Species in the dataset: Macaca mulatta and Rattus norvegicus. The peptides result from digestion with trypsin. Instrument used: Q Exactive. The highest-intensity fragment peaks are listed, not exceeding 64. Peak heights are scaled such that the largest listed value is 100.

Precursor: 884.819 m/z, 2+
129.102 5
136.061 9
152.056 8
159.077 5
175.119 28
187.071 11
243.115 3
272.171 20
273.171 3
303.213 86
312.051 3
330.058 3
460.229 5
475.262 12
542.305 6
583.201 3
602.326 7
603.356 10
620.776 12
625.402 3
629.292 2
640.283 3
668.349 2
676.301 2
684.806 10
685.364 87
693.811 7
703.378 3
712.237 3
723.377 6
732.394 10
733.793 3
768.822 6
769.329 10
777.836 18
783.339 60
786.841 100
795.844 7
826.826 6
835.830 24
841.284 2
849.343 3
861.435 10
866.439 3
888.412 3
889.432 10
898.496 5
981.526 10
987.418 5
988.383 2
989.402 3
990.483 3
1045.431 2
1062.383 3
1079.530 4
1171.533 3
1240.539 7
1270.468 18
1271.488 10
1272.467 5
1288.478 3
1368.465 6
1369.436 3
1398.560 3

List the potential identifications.
GEES[Phospho]S[Phospho]EEEEKGDKR
Match probability: 0.99
Next best: none

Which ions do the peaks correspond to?
- a2, 159.077
- y1, 175.119
- b2, 187.071
- y2, 303.213
- y4, 475.262
- y5, 603.356
- y6, 732.394
- prec-H3PO4++, 835.830
- y7, 861.435
- y8, 990.483

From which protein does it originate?
HIRA interacting protein 3 (HIRIP3, F6UD07, Macaca mulatta), residues 405 to 418; the same sequence is also encoded elsewhere (other genes: 1).

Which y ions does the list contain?
y1, y2, y4, y5, y6, y7 and y8.

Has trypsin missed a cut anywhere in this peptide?
Yes; the enzyme missed 2, after K10 and K13.